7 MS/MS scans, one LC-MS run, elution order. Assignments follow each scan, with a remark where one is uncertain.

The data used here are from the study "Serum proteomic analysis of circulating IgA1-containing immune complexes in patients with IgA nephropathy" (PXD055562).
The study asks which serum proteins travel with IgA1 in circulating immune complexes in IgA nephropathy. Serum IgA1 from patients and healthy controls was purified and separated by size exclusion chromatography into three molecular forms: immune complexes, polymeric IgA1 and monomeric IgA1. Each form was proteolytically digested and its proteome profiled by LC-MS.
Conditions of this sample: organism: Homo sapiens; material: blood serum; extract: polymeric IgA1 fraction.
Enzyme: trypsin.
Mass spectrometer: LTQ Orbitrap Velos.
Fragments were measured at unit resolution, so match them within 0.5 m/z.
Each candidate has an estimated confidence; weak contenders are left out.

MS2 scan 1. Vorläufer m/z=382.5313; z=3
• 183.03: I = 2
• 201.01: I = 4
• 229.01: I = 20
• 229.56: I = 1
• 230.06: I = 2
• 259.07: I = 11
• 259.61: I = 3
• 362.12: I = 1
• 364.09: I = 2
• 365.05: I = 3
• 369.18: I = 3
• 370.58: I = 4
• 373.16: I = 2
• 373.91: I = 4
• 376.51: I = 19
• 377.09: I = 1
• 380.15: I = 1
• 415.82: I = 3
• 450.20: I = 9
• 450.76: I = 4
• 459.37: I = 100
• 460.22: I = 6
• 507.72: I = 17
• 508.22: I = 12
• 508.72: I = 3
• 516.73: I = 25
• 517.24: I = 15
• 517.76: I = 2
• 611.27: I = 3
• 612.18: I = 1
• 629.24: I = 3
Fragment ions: -
Candidates: none found
Precursor neutral mass: 1144.572 Da

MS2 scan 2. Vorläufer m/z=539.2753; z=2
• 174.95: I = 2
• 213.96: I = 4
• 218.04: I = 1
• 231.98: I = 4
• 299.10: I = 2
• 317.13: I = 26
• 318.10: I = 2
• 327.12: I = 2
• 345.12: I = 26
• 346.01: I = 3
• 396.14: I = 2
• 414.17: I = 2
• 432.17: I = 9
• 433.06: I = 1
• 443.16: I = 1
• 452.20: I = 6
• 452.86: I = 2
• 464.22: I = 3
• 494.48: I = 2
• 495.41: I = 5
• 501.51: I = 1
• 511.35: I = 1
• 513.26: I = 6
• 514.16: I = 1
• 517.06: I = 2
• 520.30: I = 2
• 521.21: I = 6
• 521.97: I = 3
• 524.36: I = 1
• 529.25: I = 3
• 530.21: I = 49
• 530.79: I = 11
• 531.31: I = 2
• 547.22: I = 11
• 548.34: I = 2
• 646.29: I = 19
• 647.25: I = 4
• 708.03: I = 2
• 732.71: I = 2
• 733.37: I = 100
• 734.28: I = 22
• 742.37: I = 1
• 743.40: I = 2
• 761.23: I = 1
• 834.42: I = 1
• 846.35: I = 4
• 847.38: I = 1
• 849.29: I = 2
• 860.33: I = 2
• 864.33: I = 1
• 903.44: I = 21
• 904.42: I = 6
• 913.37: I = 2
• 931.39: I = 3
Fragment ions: 174.95: b2+ | 213.96: b3-H2O+ | 231.98: b3+ | 299.10: y3-H2O+ | 317.13: y3+ | 345.12: b4+ | 432.17: y4+ or b5+ | 452.20: y9++ | 513.26: b6-H2O+ | 514.16: b6-H2O+ isotope | 529.25: y5-H2O+ | 530.21: precursor-H2O++ | 547.22: y5+ | 548.34: y5+ isotope | 646.29: y6+ or b7+ | 733.37: y7+ | 734.28: y7+ isotope | 743.40: b8-H2O+ | 846.35: y8+ | 847.38: y8+ isotope | 860.33: b9+ | 903.44: y9+ | 904.42: y9+ isotope | 931.39: b10+
Candidates:
* SSGISVDDVAK - high
Backbone bonds with an ion: 7 of 10; Precursor neutral mass: 1076.536 Da; Residues the ladder does not order: S5-V6

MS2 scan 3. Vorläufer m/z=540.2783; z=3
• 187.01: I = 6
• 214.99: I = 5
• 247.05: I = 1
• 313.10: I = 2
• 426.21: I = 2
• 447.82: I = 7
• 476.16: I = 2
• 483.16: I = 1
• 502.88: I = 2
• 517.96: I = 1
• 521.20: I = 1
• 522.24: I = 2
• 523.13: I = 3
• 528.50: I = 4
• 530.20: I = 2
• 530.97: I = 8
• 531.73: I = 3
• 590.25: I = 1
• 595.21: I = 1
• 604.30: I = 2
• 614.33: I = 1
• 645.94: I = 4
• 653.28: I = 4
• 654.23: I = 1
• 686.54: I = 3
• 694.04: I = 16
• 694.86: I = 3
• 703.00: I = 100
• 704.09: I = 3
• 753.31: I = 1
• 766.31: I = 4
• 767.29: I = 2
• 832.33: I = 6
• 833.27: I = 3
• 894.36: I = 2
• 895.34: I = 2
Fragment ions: 187.01: a2+ | 214.99: b2+ | 645.94: y11++ | 694.04: y12-H2O++ | 703.00: y12++
Candidates:
* TINTAHVEYNSTIR - fairly high
Backbone bonds with an ion: 2 of 13; Precursor neutral mass: 1617.813 Da; Residues the ladder does not order: T1-I2, T4-R14

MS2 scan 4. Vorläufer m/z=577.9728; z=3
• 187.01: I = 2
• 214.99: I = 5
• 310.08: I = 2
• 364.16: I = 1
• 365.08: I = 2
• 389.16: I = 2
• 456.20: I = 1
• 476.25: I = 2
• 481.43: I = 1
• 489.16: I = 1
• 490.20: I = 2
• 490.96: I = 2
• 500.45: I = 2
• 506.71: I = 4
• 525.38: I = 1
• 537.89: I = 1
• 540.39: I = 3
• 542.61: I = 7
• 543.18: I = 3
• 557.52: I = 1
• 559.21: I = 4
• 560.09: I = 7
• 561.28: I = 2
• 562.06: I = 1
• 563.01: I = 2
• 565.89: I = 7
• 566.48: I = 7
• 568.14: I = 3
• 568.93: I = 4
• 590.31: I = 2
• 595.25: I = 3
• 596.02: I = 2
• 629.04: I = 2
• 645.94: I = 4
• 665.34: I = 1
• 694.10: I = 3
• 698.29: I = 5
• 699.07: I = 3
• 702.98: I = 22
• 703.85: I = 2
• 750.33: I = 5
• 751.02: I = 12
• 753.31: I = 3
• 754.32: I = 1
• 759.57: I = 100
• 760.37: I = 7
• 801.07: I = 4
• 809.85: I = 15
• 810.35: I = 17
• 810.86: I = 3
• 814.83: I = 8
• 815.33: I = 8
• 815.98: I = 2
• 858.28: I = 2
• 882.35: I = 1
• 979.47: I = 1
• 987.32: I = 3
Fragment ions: 187.01: a2+ | 214.99: b2+ | 310.08: b3-H2O+ | 476.25: y4+ | 490.20: b9++ | 543.18: b5+ | 595.25: y10++ | 645.94: y11++ | 702.98: y12++ | 753.31: y6+ | 754.32: y6+ isotope | 759.57: y13++ | 810.35: y14++
Candidates:
* ITINTAHVEYNSTIR - high
Backbone bonds with an ion: 7 of 14; Precursor neutral mass: 1730.897 Da; Residues the ladder does not order: A6-E9, Y10-N11, S12-R15

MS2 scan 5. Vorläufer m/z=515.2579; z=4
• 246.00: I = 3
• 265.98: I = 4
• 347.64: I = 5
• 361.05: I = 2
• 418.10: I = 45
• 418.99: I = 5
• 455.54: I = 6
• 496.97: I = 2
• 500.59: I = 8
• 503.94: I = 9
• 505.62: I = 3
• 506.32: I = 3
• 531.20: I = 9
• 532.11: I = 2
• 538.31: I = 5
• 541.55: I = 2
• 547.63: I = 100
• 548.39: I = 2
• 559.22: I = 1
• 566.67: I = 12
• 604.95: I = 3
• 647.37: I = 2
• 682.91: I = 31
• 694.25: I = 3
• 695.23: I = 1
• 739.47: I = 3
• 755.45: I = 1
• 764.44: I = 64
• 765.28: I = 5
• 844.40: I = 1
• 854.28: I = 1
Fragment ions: 246.00: y2+ | 265.98: y5++ | 347.64: y6++ | 361.05: y3+ | 418.10: y4+ | 418.99: y4+ isotope | 503.94: b13-H2O+++ | 531.20: y5+ | 532.11: y5+ isotope | 547.63: b14+++ | 566.67: b15+++ | 647.37: b11++ | 682.91: b12++ | 694.25: y6+ | 695.23: y6+ isotope | 764.44: b13++
Candidates:
* HSDKPLHDISYAYLGDAR - fairly high
Backbone bonds with an ion: 6 of 17; Precursor neutral mass: 2057.002 Da; Residues the ladder does not order: H1-Y11, A17-R18

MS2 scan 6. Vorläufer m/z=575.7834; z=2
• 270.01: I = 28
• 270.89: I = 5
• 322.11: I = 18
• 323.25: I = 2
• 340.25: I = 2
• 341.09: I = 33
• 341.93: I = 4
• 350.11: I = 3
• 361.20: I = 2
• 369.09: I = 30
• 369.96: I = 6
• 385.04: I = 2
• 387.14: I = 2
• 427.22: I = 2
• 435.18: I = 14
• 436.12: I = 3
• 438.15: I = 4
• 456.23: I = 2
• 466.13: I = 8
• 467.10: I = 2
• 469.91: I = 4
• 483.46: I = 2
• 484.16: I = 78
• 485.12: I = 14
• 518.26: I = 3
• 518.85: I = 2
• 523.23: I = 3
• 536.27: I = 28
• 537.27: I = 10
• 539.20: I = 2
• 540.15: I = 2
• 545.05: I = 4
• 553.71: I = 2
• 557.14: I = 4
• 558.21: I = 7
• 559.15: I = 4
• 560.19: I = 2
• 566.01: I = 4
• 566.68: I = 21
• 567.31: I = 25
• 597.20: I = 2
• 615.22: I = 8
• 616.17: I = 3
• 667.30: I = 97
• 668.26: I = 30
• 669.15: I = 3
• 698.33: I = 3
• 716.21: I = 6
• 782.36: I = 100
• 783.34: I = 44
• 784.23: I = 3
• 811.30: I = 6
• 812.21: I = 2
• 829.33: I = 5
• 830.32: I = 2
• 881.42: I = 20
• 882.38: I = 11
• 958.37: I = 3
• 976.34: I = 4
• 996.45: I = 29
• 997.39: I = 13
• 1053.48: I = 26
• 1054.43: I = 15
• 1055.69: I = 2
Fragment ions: 270.01: b3+ | 322.11: y2+ | 341.09: a4+ | 369.09: b4+ | 369.96: b4+ isotope | 435.18: y3+ | 436.12: y3+ isotope | 466.13: b5-H2O+ | 467.10: b5-H2O+ isotope | 484.16: b5+ | 485.12: b5+ isotope | 536.27: y4+ | 537.27: y4+ isotope | 566.68: precursor-H2O++ | 597.20: b6-H2O+ | 615.22: b6+ | 616.17: b6+ isotope | 667.30: y5+ | 668.26: y5+ isotope | 698.33: b7-H2O+ | 716.21: b7+ | 782.36: y6+ | 783.34: y6+ isotope | 811.30: b8-H2O+ | 812.21: b8-H2O+ isotope | 829.33: b8+ | 830.32: b8+ isotope | 881.42: y7+ | 882.38: y7+ isotope | 958.37: b9-H2O+ | 976.34: b9+ | 996.45: y8+ | 997.39: y8+ isotope | 1053.48: y9+ | 1054.43: y9+ isotope
Candidates:
* PGDVDMTIFR - high
Backbone bonds with an ion: 9 of 9; Precursor neutral mass: 1149.552 Da; Residues the ladder does not order: none

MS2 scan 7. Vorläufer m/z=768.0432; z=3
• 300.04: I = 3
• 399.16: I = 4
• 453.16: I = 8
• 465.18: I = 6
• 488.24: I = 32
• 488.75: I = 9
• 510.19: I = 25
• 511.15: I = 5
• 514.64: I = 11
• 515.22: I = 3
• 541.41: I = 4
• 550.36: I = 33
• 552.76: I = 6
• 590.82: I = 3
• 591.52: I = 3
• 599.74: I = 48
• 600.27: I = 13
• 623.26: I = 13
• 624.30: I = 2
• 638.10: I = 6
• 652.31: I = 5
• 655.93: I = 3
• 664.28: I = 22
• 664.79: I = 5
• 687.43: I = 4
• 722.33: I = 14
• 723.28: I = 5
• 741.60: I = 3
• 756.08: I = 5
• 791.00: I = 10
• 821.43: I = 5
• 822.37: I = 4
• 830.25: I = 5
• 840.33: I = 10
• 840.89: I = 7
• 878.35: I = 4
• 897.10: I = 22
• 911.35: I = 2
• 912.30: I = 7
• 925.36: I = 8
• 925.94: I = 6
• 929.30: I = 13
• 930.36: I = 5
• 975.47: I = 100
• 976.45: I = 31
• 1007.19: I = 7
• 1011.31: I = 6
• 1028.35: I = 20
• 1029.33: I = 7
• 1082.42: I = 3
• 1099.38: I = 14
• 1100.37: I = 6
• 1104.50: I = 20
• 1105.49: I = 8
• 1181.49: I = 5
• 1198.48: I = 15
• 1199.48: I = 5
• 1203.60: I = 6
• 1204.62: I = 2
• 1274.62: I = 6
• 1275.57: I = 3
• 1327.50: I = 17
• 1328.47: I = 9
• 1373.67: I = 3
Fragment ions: 453.16: y3+ | 488.24: y9++ | 510.19: y4+ | 511.15: y4+ isotope | 514.64: b9++ | 550.36: b10++ | 552.76: y10++ | 590.82: b11-H2O++ | 599.74: b11++ | 623.26: y5+ | 624.30: y5+ isotope | 664.28: b12++ | 687.43: y13++ | 722.33: y6+ | 723.28: y6+ isotope | 791.00: b15++ | 821.43: y7+ | 830.25: b7+ | 840.33: b16++ | 878.35: y8+ | 897.10: b17++ | 911.35: b8-H2O+ | 912.30: b8-NH3+ | 925.36: b18++ | 929.30: b8+ | 930.36: b8+ isotope | 975.47: y9+ | 976.45: y9+ isotope | 1011.31: b9-NH3+ | 1028.35: b9+ | 1029.33: b9+ isotope | 1082.42: b10-NH3+ | 1099.38: b10+ | 1100.37: b10+ isotope | 1104.50: y10+ | 1105.49: y10+ isotope | 1181.49: b11-NH3+ | 1198.48: b11+ | 1199.48: b11+ isotope | 1203.60: y11+ | 1204.62: y11+ isotope | 1274.62: y12+ | 1275.57: y12+ isotope | 1327.50: b12+ | 1328.47: b12+ isotope | 1373.67: y13+
Candidates:
* QWDDGNNVVAVEPGVVIGYDR - high
Backbone bonds with an ion: 12 of 20; Precursor neutral mass: 2301.108 Da; Residues the ladder does not order: Q1-N7, Y19-R21